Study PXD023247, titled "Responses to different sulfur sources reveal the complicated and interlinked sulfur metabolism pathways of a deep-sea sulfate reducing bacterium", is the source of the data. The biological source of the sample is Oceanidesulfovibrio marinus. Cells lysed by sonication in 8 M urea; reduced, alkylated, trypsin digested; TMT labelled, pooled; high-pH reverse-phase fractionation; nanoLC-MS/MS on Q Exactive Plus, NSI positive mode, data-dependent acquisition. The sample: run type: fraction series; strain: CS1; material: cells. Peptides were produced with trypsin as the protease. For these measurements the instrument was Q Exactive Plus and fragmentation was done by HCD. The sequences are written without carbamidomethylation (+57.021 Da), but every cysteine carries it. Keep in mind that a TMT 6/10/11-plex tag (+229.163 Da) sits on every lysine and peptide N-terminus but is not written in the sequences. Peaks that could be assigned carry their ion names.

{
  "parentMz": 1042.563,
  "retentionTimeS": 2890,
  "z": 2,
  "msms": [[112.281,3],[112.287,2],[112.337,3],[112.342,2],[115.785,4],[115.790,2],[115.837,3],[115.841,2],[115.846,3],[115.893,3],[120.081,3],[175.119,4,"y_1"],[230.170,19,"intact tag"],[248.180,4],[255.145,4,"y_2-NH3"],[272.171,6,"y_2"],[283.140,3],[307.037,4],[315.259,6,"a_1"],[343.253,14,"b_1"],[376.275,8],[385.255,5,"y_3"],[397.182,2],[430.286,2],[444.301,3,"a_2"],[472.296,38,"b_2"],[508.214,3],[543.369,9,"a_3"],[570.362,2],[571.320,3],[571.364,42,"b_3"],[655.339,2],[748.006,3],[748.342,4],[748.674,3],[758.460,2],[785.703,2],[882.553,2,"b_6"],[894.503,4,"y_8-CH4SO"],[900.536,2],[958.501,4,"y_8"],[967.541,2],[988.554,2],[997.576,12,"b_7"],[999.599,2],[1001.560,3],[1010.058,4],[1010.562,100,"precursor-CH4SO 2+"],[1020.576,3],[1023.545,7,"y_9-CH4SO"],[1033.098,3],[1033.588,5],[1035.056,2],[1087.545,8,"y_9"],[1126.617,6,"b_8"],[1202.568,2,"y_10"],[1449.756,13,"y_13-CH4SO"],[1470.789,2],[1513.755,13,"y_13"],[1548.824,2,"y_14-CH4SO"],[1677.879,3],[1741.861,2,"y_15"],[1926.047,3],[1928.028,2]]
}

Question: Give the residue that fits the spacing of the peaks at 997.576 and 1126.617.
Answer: Subtraction gives 129.041, which matches the residue mass of glutamate (E) (129.043).

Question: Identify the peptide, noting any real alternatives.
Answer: IEVPTLDEPVTM(ox)EIPR (confidence 99%)

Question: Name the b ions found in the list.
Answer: b1, b2, b3, b6, b7 and b8.

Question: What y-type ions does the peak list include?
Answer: y1, y2, y3, y8, y9, y10, y13 and y15.

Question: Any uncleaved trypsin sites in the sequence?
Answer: Missed cleavages: none.

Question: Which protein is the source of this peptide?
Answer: Chaperone protein DnaJ (dnaJ, A0ABX6NNV1), residues 286 to 301.